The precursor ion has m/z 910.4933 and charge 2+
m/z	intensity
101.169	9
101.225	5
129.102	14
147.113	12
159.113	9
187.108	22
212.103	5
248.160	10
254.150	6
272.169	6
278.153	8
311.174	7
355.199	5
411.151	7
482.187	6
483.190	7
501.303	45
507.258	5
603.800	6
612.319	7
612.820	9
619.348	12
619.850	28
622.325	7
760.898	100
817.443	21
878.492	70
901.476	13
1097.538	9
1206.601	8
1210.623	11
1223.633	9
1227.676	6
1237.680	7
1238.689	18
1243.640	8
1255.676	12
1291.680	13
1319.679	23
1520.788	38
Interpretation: SVIPNVLAERYASAAMK
Match confidence: 90%
Modified residues: none; Theoretical neutral mass: 1818.9662 Da; Error: +3.2 ppm; Intensity explained: 46%; Bond coverage: 7 of 16; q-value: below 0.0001; Precursor neutral mass: 1818.972 Da; Order not fixed by the main ion series: S1-V2, P4-V6, A8-A12, S13-A15
What each peak is:
147.113 → y1
278.153 → y2
507.258 → y5
1097.538 → y10
1210.623 → y11
1520.788 → y14
760.898 → y14++
817.443 → y15++
187.108 → b2
129.102 → y1-H2O
1291.680 → y12-H2O
159.113 → a2
901.476 → prec-H2O++
212.103 → PN internal
311.174 → PNV internal

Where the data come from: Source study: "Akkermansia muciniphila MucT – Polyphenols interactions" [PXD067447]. Organism of origin: Akkermansia muciniphila ATCC BAA-835. The protein sample was treated with trypsin for digestion. Measured on Orbitrap Exploris 480 (HCD).